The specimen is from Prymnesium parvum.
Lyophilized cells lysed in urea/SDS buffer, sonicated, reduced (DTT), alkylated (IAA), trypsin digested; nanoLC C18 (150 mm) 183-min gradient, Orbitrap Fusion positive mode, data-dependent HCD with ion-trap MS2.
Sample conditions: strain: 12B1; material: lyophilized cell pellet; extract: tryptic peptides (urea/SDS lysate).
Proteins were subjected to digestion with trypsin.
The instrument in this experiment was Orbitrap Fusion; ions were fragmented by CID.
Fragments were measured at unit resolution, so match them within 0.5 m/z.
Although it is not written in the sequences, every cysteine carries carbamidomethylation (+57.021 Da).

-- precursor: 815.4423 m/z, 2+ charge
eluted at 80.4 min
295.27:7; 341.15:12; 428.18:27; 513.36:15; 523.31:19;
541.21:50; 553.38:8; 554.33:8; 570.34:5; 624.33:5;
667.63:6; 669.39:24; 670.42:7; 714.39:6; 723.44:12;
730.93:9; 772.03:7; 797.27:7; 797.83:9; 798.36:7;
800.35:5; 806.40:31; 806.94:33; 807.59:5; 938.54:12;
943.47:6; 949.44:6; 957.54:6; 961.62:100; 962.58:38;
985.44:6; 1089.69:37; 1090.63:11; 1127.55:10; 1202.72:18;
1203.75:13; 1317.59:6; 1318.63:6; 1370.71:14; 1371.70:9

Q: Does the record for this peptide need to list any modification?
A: No, there is none to report.

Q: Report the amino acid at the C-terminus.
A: Lysine (K)

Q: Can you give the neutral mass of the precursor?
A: In daltons, 1628.870, from (m/z − 1.00728) × 2.

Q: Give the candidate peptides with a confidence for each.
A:
- SPQDLKPFTINELK (prob. 0.99)

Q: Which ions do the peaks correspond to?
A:
y8: 961.62
y9: 1089.69
y10: 1202.72
y12++: 723.44
y13++: 772.03
b4: 428.18
b5: 541.21
b6: 669.39
b10: 1127.55
b12: 1370.71
y8-H2O: 943.47
y12-H2O++: 714.39
b3-H2O: 295.27
b5-H2O: 523.31
a5: 513.36
parent-H2O++: 806.40
b6 iso1: 670.42
y8 iso1: 962.58
y9 iso1: 1090.63
y10 iso1: 1203.75
b12 iso1: 1371.70